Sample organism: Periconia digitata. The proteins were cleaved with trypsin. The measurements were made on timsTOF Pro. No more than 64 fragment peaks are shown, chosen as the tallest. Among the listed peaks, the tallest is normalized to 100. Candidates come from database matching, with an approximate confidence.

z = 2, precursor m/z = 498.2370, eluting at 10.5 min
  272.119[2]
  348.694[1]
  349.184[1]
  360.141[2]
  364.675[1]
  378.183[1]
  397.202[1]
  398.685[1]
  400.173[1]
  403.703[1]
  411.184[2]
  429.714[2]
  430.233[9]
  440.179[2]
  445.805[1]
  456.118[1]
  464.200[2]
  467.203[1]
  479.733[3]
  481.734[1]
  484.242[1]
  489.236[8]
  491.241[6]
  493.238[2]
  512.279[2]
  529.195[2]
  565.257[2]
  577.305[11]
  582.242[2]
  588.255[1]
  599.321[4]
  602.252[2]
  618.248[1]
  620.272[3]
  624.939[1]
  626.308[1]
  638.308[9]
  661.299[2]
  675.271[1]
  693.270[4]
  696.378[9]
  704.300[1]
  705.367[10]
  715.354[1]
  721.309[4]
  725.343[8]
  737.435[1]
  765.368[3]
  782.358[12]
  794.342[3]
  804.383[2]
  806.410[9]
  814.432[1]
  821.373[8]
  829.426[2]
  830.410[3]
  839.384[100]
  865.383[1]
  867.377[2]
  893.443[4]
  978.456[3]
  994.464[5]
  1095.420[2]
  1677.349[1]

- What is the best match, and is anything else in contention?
  GVGGSFDTQK (confidence 99%)

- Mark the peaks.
  491.241,y4
638.308,y5
725.343,y6
782.358,y7
839.384,y8
721.309,b8
821.373,y8-H2O
411.184,y8-H2O 2+
602.252,b7-H2O
489.236,prec-H2O 2+